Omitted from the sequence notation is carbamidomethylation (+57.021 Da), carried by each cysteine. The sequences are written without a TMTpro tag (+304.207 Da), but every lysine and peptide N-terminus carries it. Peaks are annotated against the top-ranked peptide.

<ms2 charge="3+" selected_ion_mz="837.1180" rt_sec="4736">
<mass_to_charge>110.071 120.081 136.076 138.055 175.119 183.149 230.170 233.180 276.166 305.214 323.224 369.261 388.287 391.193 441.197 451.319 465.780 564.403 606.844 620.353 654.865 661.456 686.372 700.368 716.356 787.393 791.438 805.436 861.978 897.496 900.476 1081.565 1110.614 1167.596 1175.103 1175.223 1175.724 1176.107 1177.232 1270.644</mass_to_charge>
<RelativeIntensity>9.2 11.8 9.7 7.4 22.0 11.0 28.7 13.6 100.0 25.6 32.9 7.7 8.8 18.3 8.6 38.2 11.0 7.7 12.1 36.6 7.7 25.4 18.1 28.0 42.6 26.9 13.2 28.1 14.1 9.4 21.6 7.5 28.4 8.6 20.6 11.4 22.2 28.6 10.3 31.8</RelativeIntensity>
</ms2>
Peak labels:
276.166	y2
716.356	y6
620.353	b5++
1270.644	y11
1110.614	y10
805.436	b8++
700.368	b6++
787.393	y7
305.214	whole tag
175.119	y1
900.476	y8
391.193	y3
861.978	b9++
897.496	b10++
441.197	PLN[Deamidated]D internal
369.261	b1++
Peptide: KVCQDCPLLAPLN[Deamidated]DTR, 98%
Modified residues: deamidation on N13; Elemental formula: C95[13C]14H183N25[15N]4O33S2; Calculated mass: 2508.3326 Da; Precursor error: -0.2 ppm; Explained intensity: 54%; Cleavages seen: 9 of 15; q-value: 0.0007; Taxon: Homo sapiens; Measured neutral mass: 2508.332 Da

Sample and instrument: organism=Homo sapiens. Proteins were cut into peptides with trypsin. For these measurements the instrument was Orbitrap Exploris 480 and fragmentation was done by HCD.